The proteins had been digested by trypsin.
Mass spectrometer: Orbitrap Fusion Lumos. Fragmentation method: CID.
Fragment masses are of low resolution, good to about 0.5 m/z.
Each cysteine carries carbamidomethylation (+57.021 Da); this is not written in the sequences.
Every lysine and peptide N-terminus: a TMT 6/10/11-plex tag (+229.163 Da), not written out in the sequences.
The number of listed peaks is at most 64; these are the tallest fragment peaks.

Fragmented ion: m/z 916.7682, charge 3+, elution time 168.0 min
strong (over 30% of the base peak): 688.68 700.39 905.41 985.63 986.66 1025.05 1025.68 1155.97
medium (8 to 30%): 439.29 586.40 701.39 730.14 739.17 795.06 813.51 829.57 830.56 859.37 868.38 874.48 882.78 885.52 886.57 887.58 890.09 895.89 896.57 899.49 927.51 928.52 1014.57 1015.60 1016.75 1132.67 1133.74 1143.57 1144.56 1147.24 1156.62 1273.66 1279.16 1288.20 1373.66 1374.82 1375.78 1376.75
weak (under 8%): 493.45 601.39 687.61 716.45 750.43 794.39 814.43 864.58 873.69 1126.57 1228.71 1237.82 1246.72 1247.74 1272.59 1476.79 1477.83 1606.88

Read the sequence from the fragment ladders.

The precursor at m/z 916.7682, charge 3+, has a neutral mass of 2747.283 Da.

Series: y; read from: C-terminus; start: water plus a proton (19.018):
y ion 439.29: +420.27 = an unassigned stretch
y ion 586.40: +147.11 = tentatively F, or M(+15.99)
y ion 700.39: +113.99 = N
y ion 813.51: +113.12 = L/I
y ion 927.51: +114.00 = N
y ion 1014.57: +87.06 = S
y ion 1143.57: +129.00 = E
y ion 1272.59: +129.02 = E
y ion 1373.66: +101.07 = T
Gap between the last y ion and the whole peptide (MH+): 1374.63 = an unassigned stretch

b fragments, read from the N-terminus, starting with one proton (1.007):
b ion 601.39: +600.38 = an unassigned stretch
b ion 716.45: +115.06 = D
b ion 829.57: +113.12 = L/I
b ion 985.63: +156.06 = tentatively R, or G + V, order unknown
b ion 1132.67: +147.04 = F
b ion 1246.72: +114.05 = N
b ion 1476.79: +230.07 = tentatively D + D, or E + T, or M + V, order unknown

b 1246.72 plus y 1373.66 differs from the neutral mass plus two protons by 128.92 = E

The steps fix <gap 600.38>DL<gap 156.06>FNETEESNLN<gap 147.11><gap 420.27>, where a mass stands for residues that they leave open. I and L are not distinguished.

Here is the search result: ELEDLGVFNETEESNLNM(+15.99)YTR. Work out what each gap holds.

The gap of 600.38 is (+229.16)-ELE, calculated 600.332.
The gap of 156.06 is GV, calculated 156.090.
The gap of 147.11 is M(+15.99), calculated 147.035.
The gap of 420.27 is YTR, calculated 420.212.
Peptide mass: 2747.280 Da (calculated).

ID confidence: 0.99
What each peak is:
439.29 y3
586.40 y4
700.39 y5
813.51 y6
927.51 y7
1014.57 y8
1143.57 y9
1272.59 y10
1373.66 y11
687.61 y11++
882.78 y14++
601.39 b3
716.45 b4
829.57 b5
985.63 b7
493.45 b7++
1132.67 b8
1246.72 b9
688.68 b10++
1476.79 b11
739.17 b11++
1025.05 b16++
1155.97 b18++
1126.57 y9-NH3
873.69 y14-H2O++
730.14 b11-H2O++
794.39 b12-H2O++
701.39 y5 isotope
814.43 y6 isotope
830.56 b5 isotope
986.66 b7 isotope
1015.60 y8 isotope
1133.74 b8 isotope
1144.56 y9 isotope
1247.74 b9 isotope
1477.83 b11 isotope